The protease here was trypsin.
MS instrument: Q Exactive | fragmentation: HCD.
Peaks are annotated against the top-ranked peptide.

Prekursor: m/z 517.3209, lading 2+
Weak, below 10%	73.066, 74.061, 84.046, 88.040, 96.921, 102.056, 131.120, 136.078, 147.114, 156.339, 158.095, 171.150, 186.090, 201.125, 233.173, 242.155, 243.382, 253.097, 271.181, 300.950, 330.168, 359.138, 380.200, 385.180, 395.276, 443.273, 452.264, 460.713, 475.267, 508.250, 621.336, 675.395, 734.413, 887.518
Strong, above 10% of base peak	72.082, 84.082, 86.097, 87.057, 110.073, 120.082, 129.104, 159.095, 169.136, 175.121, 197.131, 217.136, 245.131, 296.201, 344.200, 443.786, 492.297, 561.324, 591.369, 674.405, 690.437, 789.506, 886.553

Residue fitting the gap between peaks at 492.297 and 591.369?
It works out to 99.072, which fits valine (V) (residue mass 99.068).

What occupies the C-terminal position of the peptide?
That is arginine (R).

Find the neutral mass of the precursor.
A neutral mass of 1032.627 Da follows from (m/z − 1.00728) × 2.

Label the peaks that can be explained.
72.082 -> V immonium | 86.097 -> L/I immonium | 120.082 -> F immonium | 158.095 -> y(1)-NH3 | 169.136 -> internal PV-CO | 175.121 -> y(1) | 197.131 -> internal PV | 217.136 -> a(2) | 245.131 -> b(2) | 271.181 -> y(2)-NH3 | 296.201 -> internal PVV | 344.200 -> b(3) | 443.273 -> b(4) | 443.786 -> y(8)++ | 475.267 -> y(4)-NH3 | 492.297 -> y(4) | 591.369 -> y(5) | 690.437 -> y(6) | 789.506 -> y(7) | 886.553 -> y(8)

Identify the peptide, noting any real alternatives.
1) FPVVVGFIR [99%]